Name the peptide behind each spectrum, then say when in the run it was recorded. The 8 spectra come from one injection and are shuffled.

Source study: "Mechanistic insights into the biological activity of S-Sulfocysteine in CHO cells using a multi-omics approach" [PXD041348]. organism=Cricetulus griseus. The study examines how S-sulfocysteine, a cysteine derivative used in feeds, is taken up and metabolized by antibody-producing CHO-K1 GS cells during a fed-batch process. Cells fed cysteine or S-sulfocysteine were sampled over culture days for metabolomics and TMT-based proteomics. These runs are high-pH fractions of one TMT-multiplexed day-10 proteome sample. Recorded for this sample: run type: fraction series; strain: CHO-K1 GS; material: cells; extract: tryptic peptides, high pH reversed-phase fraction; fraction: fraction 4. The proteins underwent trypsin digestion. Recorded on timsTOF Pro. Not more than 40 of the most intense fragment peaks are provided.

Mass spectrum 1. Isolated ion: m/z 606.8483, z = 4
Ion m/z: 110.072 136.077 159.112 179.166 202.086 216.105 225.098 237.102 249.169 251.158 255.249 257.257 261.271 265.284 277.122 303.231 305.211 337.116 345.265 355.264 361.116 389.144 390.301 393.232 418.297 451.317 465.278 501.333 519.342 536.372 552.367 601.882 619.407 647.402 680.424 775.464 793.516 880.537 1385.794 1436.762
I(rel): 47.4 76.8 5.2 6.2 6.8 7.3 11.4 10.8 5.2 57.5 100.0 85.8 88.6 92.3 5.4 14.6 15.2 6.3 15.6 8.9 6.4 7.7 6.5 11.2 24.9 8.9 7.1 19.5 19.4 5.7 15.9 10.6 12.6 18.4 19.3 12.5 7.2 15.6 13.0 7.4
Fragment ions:
451.317,y(1) +K[TMTpro]
552.367,y(2) +T
680.424,y(3) +Q
793.516,y(4) +L
880.537,y(5) +S
418.297,b(1) +[TMTpro]-L
519.342,b(2) +T
647.402,b(3) +Q
775.464,b(4) +Q
501.333,b(2)-H2O
390.301,a(1)
619.407,a(3)
110.072,immonium H
136.077,immonium Y
305.211,cleaved tag
Rank 1: [TMTpro]-LTQQYNELLHSLQTK[TMTpro] (0.99)
RT: 135.6 min

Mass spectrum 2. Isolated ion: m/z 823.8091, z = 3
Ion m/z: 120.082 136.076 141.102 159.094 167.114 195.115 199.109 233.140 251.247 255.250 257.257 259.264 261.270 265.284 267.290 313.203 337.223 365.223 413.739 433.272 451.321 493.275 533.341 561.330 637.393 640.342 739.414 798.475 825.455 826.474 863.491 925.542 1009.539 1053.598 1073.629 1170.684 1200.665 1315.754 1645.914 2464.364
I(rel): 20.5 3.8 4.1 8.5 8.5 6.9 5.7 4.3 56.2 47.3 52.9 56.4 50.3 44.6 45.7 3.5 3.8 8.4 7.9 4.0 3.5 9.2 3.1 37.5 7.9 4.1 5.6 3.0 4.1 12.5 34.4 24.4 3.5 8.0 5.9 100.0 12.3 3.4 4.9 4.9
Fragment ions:
451.321,y(1) +K[TMTpro]
637.393,y(2) +W
863.491,y(4) +PE
1073.629,y(6) +PL
1170.684,y(7) +P
433.272,b(1) +[TMTpro]-Q
561.330,b(2) +Q
826.474,b(5) +PPA
925.542,b(6) +V
1053.598,b(7) +Q
1200.665,b(8) +F
533.341,a(2)
798.475,a(5)
493.275,internal PPAVQ
640.342,internal PPAVQF
120.082,immonium F
159.094,immonium W
Rank 1: [TMTpro]-QQPPAVQFVPPLPEWK[TMTpro] (0.99)
RT: 152.7 min

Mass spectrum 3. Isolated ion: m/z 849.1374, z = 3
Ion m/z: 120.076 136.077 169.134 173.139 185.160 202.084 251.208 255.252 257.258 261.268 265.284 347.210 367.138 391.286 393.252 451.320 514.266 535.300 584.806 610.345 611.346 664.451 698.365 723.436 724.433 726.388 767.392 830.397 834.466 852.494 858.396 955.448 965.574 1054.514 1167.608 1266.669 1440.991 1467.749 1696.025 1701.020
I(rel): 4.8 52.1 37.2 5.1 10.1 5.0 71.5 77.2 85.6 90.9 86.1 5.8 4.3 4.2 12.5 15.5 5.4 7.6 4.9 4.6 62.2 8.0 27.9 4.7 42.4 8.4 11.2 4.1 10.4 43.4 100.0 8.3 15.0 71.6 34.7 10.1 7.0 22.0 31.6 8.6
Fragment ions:
451.320,y(1) +K[TMTpro]
611.346,y(2) +C[Carbamidomethyl]
724.433,y(3) +L
852.494,y(4) +Q
965.574,y(5) +I
535.300,b(2) +[TMTpro]-ET
698.365,b(3) +Y
858.396,b(4) +C[Carbamidomethyl]
955.448,b(5) +P
1054.514,b(6) +V
1167.608,b(7) +I
1266.669,b(8) +V
1467.749,b(10) +NS
830.397,a(4)
136.077,immonium Y
Rank 1: [TMTpro]-ETYC[Carbamidomethyl]PVIVNSLIQLC[Carbamidomethyl]K[TMTpro] (0.99)
RT: 155.3 min

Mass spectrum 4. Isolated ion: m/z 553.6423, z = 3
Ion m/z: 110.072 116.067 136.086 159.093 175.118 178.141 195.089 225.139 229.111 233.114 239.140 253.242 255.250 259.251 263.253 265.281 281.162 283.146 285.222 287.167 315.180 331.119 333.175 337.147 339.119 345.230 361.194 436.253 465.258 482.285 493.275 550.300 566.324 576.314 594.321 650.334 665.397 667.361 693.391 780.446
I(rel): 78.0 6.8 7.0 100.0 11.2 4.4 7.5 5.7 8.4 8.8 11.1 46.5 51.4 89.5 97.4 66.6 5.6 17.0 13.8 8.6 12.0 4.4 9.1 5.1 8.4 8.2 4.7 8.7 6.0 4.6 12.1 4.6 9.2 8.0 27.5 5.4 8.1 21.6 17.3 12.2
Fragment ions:
175.118,y(1) +R
482.285,y(4) +HGL
667.361,y(6) +NA
780.446,y(7) +I
436.253,b(1) +[TMTpro]-M
493.275,b(2) +G
594.321,b(3) +T
693.391,b(4) +V
465.258,y(4)-NH3
650.334,y(6)-NH3
576.314,b(3)-H2O
566.324,a(3)
665.397,a(4)
110.072,immonium H
159.093,immonium W
Rank 1: [TMTpro]-MGTVWINAHGLR (0.99)
RT: 99.9 min

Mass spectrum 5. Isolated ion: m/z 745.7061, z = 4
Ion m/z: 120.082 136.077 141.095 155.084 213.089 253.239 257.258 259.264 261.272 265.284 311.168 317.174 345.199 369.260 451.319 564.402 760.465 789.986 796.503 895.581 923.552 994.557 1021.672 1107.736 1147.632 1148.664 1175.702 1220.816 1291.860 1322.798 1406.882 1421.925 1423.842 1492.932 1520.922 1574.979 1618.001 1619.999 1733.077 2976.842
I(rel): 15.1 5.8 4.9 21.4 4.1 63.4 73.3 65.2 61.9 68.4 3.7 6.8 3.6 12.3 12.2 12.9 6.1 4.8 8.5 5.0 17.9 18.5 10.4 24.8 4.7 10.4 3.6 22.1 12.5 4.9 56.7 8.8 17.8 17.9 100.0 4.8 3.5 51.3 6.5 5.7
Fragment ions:
451.319,y(1) +K[TMTpro]
564.402,y(2) +L
923.552,y(5) +PDF
1148.664,y(8) +PGA
369.260,b(1)²⁺ +[TMTpro]-K[TMTpro]
895.581,b(3) +GT
1107.736,b(5) +VL
1220.816,b(6) +L
1291.860,b(7) +A
1406.882,b(8) +D
1520.922,b(9) +N
1619.999,b(10) +V
1733.077,b(11) +I
1492.932,a(9)
120.082,immonium F
Rank 1: [TMTpro]-K[TMTpro]GTVLLADNVIVPGAPDFLK[TMTpro] (0.99)
RT: 157.3 min

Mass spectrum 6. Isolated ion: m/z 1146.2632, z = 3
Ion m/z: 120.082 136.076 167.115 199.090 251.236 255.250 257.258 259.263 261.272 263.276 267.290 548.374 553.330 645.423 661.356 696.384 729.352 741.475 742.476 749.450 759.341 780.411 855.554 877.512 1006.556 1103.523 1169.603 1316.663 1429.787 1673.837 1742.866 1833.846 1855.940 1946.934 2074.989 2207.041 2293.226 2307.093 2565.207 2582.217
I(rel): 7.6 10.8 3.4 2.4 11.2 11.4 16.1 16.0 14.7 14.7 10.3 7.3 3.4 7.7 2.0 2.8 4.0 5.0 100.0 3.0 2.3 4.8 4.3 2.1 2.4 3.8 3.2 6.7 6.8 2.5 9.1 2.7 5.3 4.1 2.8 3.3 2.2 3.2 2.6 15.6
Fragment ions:
548.374,y(2) +PK[TMTpro]
645.423,y(3) +P
742.476,y(4) +P
855.554,y(5) +I
553.330,b(2) +[TMTpro]-TF
749.450,b(4) +PV
877.512,b(5) +Q
1006.556,b(6) +E
1169.603,b(7) +Y
1316.663,b(8) +F
1429.787,b(9) +L
1673.837,b(11) +ED
1833.846,b(12) +C[Carbamidomethyl]
1946.934,b(13) +I
2074.989,b(14) +Q
2307.093,b(16) +MT
2582.217,b(18) +QF
2565.207,b(18)-NH3
120.082,immonium F
136.076,immonium Y
Rank 1: [TMTpro]-TFPVQEYFLEDC[Carbamidomethyl]IQMTQFIPPPK[TMTpro] (0.99)
RT: 170.8 min

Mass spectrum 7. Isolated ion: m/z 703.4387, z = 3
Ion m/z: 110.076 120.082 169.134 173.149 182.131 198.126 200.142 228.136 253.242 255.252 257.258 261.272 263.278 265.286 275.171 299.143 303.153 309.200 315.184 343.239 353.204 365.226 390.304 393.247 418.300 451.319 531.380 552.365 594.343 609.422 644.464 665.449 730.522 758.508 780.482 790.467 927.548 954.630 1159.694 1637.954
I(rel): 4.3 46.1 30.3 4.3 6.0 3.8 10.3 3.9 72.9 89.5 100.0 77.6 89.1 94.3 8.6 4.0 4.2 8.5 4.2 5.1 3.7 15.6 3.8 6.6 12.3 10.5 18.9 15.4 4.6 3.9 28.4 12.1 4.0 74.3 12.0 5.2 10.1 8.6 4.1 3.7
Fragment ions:
451.319,y(1) +K[TMTpro]
552.365,y(2) +T
665.449,y(3) +I
780.482,y(4) +D
927.548,y(5) +F
418.300,b(1) +[TMTpro]-I
531.380,b(2) +L
644.464,b(3) +L
758.508,b(4) +N
954.630,b(6) +PV
390.304,a(1)
120.082,immonium F
Rank 1: [TMTpro]-ILLNPVQVFDITK[TMTpro] (0.99)
RT: 170.1 min

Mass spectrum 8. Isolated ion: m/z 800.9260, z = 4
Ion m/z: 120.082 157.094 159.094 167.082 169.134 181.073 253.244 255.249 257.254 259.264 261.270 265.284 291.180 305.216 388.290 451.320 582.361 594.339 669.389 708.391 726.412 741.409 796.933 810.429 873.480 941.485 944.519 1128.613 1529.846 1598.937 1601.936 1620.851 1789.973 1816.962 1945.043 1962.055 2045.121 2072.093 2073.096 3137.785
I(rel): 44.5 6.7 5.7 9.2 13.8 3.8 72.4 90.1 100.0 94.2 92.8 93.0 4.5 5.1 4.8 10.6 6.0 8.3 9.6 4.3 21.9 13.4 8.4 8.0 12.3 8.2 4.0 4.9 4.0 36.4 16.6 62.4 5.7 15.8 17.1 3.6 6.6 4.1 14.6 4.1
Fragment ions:
451.320,y(1) +K[TMTpro]
582.361,y(2) +M
669.389,y(3) +S
726.412,y(4) +G
873.480,y(5) +F
944.519,y(6) +A
1128.613,y(8) +PS
594.339,b(3) +[TMTpro]-TTS
741.409,b(4) +F
941.485,b(6) +AE
1620.851,b(9) +SC[Carbamidomethyl]K[TMTpro]
1816.962,b(11) +PV
1945.043,b(12) +Q
2073.096,b(13) +Q
708.391,y(4)-H2O
120.082,immonium F
305.216,cleaved tag
Rank 1: [TMTpro]-TTSFAESC[Carbamidomethyl]K[TMTpro]PVQQPSAFGSMK[TMTpro] (0.99)
RT: 103.8 min